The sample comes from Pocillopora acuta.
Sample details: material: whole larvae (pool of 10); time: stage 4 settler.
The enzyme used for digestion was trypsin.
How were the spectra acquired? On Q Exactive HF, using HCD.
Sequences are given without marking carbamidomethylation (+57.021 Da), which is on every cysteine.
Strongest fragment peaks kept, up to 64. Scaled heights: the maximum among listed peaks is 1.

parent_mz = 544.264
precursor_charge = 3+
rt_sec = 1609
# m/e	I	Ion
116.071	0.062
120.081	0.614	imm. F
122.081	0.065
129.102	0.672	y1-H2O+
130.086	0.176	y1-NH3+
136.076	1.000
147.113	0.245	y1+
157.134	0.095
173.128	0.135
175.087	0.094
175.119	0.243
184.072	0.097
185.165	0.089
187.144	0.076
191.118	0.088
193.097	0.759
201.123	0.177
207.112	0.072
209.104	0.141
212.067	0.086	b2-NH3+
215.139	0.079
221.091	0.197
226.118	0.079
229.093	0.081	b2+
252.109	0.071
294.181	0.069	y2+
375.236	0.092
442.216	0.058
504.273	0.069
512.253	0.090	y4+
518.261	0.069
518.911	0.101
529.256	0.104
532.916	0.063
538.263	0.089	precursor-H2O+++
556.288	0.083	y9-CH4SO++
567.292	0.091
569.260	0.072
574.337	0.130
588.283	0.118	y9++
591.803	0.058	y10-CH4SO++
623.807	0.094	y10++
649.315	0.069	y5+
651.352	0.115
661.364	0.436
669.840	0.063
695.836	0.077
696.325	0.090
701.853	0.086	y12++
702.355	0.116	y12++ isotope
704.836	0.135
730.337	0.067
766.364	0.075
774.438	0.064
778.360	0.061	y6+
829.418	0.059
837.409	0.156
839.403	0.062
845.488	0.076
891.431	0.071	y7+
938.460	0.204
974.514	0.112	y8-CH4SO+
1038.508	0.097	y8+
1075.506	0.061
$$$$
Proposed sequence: NNGVAHFLEHM[Oxidation]AFK - 0.99
Mods: oxidation on M11 | Formula: C73H107N21O20S | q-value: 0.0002 | Neutral mass: 1629.770 Da | Stretches of unproven order: G3-V4, M11-A12